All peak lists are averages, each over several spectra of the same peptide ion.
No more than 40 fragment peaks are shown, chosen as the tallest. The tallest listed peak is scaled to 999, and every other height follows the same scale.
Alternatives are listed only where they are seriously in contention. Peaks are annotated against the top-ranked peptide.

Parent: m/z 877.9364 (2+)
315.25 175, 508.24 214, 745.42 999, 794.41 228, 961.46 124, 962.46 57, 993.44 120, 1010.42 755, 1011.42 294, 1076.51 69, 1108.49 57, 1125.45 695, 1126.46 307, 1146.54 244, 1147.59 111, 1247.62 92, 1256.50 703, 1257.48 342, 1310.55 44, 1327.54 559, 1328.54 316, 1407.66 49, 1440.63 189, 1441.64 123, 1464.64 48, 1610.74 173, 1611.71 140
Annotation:
ion	m/z
b2	315.25
y3	508.24
b6	745.42
y6	794.41
b8	961.46
b8 isotope	962.46
y8-NH3	993.44
y8	1010.42
y8 isotope	1011.42
y9-NH3	1108.49
y9	1125.45
y9 isotope	1126.46
b10	1146.54
b10 isotope	1147.59
b11	1247.62
y10	1256.50
y10 isotope	1257.48
y11-NH3	1310.55
y11	1327.54
y11 isotope	1328.54
b12	1407.66
y12	1440.63
y12 isotope	1441.64
b13	1464.64
Proposed sequence: [iTRAQ4plex]-GILAMDESNATC[Carbamidomethyl]GK[iTRAQ4plex]
Probability: 99%
Also possible: none close
PTMs: an iTRAQ 4-plex tag on the N-terminus, carbamidomethylation on C12 and an iTRAQ 4-plex tag on K14
Cleavages seen: 10 of 13
Protein match: Fructose-bisphosphate aldolase 2, chloroplastic (FBA2, Q944G9)
Location: 68-81
Species: Arabidopsis thaliana
Order taken from the database: G1-I2, E7-S8, N9-A10

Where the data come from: In terms of species, the sample is from Arabidopsis thaliana. Fragmentation = CID. MS2 resolution: low (0.5 m/z tolerance).